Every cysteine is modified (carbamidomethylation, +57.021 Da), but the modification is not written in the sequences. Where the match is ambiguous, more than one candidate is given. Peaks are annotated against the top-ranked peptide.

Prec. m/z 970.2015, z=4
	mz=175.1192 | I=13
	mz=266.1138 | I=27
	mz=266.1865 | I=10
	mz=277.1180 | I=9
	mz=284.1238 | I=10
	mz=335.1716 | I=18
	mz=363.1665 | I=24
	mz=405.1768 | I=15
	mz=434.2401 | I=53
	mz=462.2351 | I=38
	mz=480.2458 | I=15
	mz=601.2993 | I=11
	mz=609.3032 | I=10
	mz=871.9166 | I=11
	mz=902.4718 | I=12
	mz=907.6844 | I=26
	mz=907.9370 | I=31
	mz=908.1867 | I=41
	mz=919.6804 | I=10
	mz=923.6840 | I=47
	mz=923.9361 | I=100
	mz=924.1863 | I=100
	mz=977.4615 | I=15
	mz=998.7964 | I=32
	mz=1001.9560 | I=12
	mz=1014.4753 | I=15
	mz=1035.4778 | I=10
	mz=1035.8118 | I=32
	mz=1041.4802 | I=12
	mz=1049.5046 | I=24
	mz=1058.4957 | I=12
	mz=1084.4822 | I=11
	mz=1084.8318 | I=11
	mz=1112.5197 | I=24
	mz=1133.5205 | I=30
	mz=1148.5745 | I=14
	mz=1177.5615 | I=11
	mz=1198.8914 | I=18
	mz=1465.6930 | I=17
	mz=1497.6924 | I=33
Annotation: -
Potential peptides: unassigned

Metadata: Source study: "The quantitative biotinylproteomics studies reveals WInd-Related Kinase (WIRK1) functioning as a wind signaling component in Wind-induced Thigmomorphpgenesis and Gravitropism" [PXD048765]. Species of origin: Arabidopsis thaliana. Conditions of this sample: material: aerial parts; treatment: wind 4 m/s for 5 min; genotype: MKK1-TurboID transgenic. Acquisition instrument: Orbitrap Fusion Lumos.